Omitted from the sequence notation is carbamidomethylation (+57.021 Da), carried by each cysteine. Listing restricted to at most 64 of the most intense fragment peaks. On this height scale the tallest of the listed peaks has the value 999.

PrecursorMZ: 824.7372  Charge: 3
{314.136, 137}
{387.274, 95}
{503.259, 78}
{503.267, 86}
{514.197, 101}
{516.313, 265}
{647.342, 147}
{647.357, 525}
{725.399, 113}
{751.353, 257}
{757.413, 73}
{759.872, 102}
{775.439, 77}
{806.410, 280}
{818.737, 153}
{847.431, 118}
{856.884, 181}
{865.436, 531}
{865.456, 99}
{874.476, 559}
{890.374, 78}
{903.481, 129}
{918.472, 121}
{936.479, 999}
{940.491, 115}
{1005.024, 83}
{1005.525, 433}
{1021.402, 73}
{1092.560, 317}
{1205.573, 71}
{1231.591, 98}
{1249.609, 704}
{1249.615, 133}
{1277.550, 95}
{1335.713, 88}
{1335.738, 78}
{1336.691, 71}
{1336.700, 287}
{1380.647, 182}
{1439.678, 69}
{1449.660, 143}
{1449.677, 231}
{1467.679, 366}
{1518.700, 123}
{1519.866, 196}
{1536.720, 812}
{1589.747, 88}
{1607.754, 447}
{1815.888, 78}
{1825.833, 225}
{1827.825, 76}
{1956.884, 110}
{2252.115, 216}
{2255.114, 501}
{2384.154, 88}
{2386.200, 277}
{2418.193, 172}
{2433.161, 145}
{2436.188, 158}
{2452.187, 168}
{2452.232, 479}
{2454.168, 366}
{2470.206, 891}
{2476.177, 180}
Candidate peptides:
* EGVTHDIIAPTDMSMNLMEVIR (confident)
Modifications: none
Elemental formula: C104H174N28O35S3
Theoretical neutral mass: 2471.1859 Da
Explained intensity: 55%
Bonds covered: 11 of 21
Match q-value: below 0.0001
Observed mass: 2471.190 Da
Interpreted peaks:
{314.136, 137} (int. PTD)
{387.274, 95} (y(3))
{503.259, 78} (none)
{503.267, 86} (y(8) 2+)
{514.197, 101} (none)
{516.313, 265} (y(4))
{647.342, 147} (none)
{647.357, 525} (y(5))
{725.399, 113} (none)
{751.353, 257} (none)
{757.413, 73} (none)
{759.872, 102} (y(13)-H2O 2+)
{775.439, 77} (none)
{806.410, 280} (none)
{818.737, 153} (p-H2O 3+)
{847.431, 118} (b(8)-H2O)
{856.884, 181} (b(16) 2+)
{865.436, 531} (b(8))
{865.456, 99} (none)
{874.476, 559} (y(7))
{890.374, 78} (none)
{903.481, 129} (none)
{918.472, 121} (b(9)-H2O)
{936.479, 999} (b(9))
{940.491, 115} (none)
{1005.024, 83} (none)
{1005.525, 433} (y(8))
{1021.402, 73} (none)
{1092.560, 317} (y(9))
{1205.573, 71} (y(10)-H2O)
{1231.591, 98} (b(12)-H2O)
{1249.609, 704} (b(12))
{1249.615, 133} (none)
{1277.550, 95} (none)
{1335.713, 88} (none)
{1335.738, 78} (none)
{1336.691, 71} (none)
{1336.700, 287} (none)
{1380.647, 182} (b(13))
{1439.678, 69} (y(12))
{1449.660, 143} (b(14)-H2O)
{1449.677, 231} (none)
{1467.679, 366} (b(14))
{1518.700, 123} (y(13)-H2O)
{1519.866, 196} (none)
{1536.720, 812} (y(13))
{1589.747, 88} (y(14)-H2O)
{1607.754, 447} (y(14))
{1815.888, 78} (y(16)-H2O)
{1825.833, 225} (b(17))
{1827.825, 76} (none)
{1956.884, 110} (b(18))
{2252.115, 216} (none)
{2255.114, 501} (none)
{2384.154, 88} (none)
{2386.200, 277} (none)
{2418.193, 172} (none)
{2433.161, 145} (none)
{2436.188, 158} (none)
{2452.187, 168} (none)
{2452.232, 479} (none)
{2454.168, 366} (none)
{2470.206, 891} (none)
{2476.177, 180} (none)

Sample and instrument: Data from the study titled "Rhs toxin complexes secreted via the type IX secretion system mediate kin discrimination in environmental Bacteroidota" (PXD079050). Organism of origin: Chryseobacterium nematophagum. Recorded for this sample: material: culture supernatant (secreted proteins); time: overnight culture; extract: TCA precipitation. Digested with trypsin. Recorded on timsTOF HT.